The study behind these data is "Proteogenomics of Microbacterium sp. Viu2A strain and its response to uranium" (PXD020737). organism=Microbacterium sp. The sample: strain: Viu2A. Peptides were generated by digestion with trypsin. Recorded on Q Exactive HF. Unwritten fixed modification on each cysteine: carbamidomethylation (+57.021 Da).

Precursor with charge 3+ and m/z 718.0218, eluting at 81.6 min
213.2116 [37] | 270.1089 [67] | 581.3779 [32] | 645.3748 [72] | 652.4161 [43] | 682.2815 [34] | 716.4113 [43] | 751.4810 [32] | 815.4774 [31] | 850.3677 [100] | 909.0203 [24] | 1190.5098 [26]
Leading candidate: HVDGSEGPAPDGAFVAPM[Oxidation]LLR - 90%
Chemical formula: C94H146N26O30S | Theoretical neutral mass: 2151.0419 Da | Explained intensity: 89% | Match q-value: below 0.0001 | Measured neutral mass: 2151.044 Da | Stretches of unproven order: H1-G7, P8-A9, P10-A13, P17-R21
Peak labels: y5 645.3748 | y6 716.4113 | y7 815.4774 | b7 682.2815 | b9 850.3677 | b13 1190.5098 | y5-64 581.3779 | y6-64 652.4161 | y7-64 751.4810 | internal PDG 270.1089